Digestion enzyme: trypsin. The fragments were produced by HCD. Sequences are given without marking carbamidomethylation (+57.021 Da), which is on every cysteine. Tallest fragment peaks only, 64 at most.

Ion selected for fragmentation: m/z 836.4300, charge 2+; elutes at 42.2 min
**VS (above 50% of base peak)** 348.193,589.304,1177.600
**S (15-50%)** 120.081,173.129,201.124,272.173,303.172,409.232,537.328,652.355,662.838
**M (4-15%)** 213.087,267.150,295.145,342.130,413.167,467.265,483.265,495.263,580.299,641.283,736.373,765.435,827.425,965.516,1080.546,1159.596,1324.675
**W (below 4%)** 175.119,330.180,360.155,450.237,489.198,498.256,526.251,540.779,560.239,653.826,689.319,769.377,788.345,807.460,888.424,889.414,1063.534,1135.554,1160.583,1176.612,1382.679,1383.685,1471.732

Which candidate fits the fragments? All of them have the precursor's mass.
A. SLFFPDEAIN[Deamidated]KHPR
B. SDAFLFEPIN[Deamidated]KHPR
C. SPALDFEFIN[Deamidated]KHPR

Candidate A: SLFFPDEAIN[Deamidated]KHPR. Matched b and y ions: 19 for A, 6 for B and 6 for C.

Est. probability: 99%
Annotated peaks:
Imm-F	120.08
a(2)	173.13
y(1)	175.12
b(2)	201.12
int. PD	213.09
int. FF-CO	267.15
y(2)	272.17
int. FF	295.15
b(3)-H2O	330.18
int. PDE	342.13
b(3)	348.19
int. FPD	360.16
y(3)	409.23
int. PDEA	413.17
a(4)	467.27
y(8) 2+	483.27
int. FPDE	489.20
b(4)	495.26
int. PDEAI	526.25
y(4)	537.33
y(9) 2+	540.78
y(10)-H2O 2+	580.30
y(10) 2+	589.30
int. PDEAIN[Deamidated]	641.28
y(5)	652.36
y(11)-H2O 2+	653.83
y(11) 2+	662.84
y(12) 2+	736.37
y(6)	765.44
parent-H2O 2+	827.43
b(8)-H2O	889.41
y(8)	965.52
y(9)	1080.55
y(10)-H2O	1159.60
y(10)-NH3	1160.58
y(10)	1177.60
y(11)	1324.68
b(12)-H2O	1382.68
b(12)-H2O M+1	1383.69
y(12)	1471.73